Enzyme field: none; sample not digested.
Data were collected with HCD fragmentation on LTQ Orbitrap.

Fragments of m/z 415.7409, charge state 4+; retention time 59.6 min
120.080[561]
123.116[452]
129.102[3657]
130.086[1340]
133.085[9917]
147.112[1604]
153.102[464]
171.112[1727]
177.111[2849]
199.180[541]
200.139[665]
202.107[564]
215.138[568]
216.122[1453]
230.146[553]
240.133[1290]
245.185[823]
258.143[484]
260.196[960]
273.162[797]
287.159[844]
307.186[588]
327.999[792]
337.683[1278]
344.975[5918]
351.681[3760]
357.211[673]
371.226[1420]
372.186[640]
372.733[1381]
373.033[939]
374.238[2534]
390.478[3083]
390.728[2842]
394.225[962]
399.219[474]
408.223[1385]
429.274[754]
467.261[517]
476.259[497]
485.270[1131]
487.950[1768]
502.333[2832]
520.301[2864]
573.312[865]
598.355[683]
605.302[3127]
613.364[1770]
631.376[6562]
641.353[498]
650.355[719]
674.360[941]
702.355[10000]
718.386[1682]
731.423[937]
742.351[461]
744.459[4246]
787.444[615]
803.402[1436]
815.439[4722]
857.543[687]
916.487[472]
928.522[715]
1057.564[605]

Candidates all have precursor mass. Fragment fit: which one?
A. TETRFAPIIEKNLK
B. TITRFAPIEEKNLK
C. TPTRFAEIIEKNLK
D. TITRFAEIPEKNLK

C

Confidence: near certain, 99%
Ion assignments:
* 120.08 = Imm-F
* 129.10 = y1-H2O
* 130.09 = y1-NH3
* 147.11 = y1
* 171.11 = a2
* 260.20 = y2
* 307.19 = y5-H2O++
* 337.68 = b6++
* 357.21 = y3-NH3
* 371.23 = int(IEK)
* 372.19 = int(EKN)
* 372.73 = y6++
* 374.24 = y3
* 390.48 = y13++++
* 390.73 = y13++++ 13C
* 429.27 = y7++
* 476.26 = int(TRFA)
* 485.27 = int(IEKN)
* 487.95 = y12+++
* 502.33 = y4
* 520.30 = y13+++
* 573.31 = int(PTRFA)
* 613.36 = y5-H2O
* 631.38 = y5
* 674.36 = b6
* 702.36 = int(PTRFAE)
* 731.42 = y12++
* 744.46 = y6
* 803.40 = b7
* 857.54 = y7
* 916.49 = b8